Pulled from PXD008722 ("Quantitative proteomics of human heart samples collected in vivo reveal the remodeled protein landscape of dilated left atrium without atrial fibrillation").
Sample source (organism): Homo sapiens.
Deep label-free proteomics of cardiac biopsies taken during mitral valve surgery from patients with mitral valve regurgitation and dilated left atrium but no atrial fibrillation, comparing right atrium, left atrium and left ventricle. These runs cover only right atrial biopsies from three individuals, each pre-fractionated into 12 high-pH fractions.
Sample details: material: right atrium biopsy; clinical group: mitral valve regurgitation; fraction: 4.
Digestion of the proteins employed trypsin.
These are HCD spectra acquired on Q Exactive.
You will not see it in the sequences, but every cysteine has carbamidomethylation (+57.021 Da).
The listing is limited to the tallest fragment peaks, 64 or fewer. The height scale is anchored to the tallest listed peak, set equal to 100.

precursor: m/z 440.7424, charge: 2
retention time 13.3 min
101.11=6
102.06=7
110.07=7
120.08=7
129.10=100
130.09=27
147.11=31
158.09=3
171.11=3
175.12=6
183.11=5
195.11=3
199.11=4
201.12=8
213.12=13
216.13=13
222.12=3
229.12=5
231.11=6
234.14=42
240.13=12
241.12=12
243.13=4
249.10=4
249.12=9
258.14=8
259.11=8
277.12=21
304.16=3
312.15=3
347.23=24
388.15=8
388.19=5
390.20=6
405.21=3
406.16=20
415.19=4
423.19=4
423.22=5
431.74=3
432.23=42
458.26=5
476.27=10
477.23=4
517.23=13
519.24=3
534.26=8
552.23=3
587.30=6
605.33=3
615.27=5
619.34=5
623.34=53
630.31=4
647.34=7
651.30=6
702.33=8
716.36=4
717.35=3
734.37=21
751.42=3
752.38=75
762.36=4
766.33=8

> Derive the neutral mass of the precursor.
From (m/z − 1.00728) × 2 we get 879.470 Da.

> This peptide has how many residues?
Peptide length = 7 residues.

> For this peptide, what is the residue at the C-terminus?
Lysine (K)

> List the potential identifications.
  KEFELSK, very strong, 99%

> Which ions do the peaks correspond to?
101.11 -> a(1); 102.06 -> imm E; 120.08 -> imm F; 129.10 -> y(1)-H2O; 130.09 -> y(1)-NH3; 147.11 -> y(1); 183.11 -> int(LS-H2O); 201.12 -> int(LS); 216.13 -> y(2)-H2O; 234.14 -> y(2); 240.13 -> b(2)-H2O; 241.12 -> b(2)-NH3; 243.13 -> int(EL); 249.12 -> int(EF-CO); 258.14 -> b(2); 259.11 -> int(EF-H2O); 277.12 -> int(EF); 347.23 -> y(3); 388.15 -> int(EFE-H2O); 388.19 -> b(3)-NH3; 390.20 -> int(FEL); 405.21 -> b(3); 406.16 -> int(EFE); 431.74 -> prec-H2O++; 432.23 -> prec-NH3++; 458.26 -> y(4)-H2O; 476.27 -> y(4); 477.23 -> int(FELS); 517.23 -> b(4)-NH3; 519.24 -> int(EFEL); 534.26 -> b(4); 605.33 -> y(5)-H2O; 619.34 -> a(5); 623.34 -> y(5); 630.31 -> b(5)-NH3; 647.34 -> b(5); 716.36 -> b(6)-H2O; 717.35 -> b(6)-NH3; 734.37 -> b(6); 752.38 -> y(6)